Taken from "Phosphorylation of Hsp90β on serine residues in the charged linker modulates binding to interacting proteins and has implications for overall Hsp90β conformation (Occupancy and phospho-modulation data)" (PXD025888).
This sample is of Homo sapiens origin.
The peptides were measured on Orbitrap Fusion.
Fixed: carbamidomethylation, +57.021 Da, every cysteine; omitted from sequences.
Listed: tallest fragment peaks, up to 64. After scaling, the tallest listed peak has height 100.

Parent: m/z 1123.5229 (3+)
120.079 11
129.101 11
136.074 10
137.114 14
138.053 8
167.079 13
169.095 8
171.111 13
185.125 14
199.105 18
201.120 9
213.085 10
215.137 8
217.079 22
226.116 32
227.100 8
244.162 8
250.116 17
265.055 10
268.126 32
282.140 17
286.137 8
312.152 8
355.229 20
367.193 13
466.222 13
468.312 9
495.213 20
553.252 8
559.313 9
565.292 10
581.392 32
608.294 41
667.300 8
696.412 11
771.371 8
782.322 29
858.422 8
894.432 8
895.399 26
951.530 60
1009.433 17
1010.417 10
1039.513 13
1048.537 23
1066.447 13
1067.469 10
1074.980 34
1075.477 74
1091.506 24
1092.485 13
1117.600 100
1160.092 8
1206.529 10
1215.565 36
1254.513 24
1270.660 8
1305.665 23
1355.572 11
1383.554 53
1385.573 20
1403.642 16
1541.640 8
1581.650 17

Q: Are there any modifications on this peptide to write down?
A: Yes, the peptide is modified: a heavy SILAC label on R1, phosphorylation on S23 and a heavy SILAC label on R32.

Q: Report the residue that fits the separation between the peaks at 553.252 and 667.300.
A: The gap amounts to 114.048; the matching residue is asparagine (N) at residue mass 114.043.

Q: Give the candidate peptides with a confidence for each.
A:
#1 R(+10)DPSSNDINGGMEPTPSTVSTPS(ph)PSADLLGLR(+10) - 98%

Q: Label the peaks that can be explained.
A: internal-LG (171.11) | y1 (185.13) | internal-PT (199.11) | internal-TV (201.12) | internal-DP (213.09) | internal-EP (227.10) | internal-PS(ph) (265.06) | b5-H2O++ (268.13) | b2 (282.14) | internal-TPS (286.14) | y3 (355.23) | b4 (466.22) | y4 (468.31) | b5 (553.25) | y11-H3PO4++ (559.31) | y5 (581.39) | y11++ (608.29) | b6 (667.30) | y6 (696.41) | b7 (782.32) | y17++ (894.43) | b8 (895.40) | y9 (951.53) | b9 (1009.43) | b10 (1066.45) | y11-H3PO4 (1117.60) | y11 (1215.57) | b12 (1254.51) | y13-H3PO4 (1305.67) | a13 (1355.57) | b13 (1383.55) | b27-H2O++ (1385.57) | y13 (1403.64) | b15 (1581.65)

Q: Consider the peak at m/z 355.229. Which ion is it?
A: m/z 355.229 represents y3, namely the last 3 residues (GLR), charge 1+.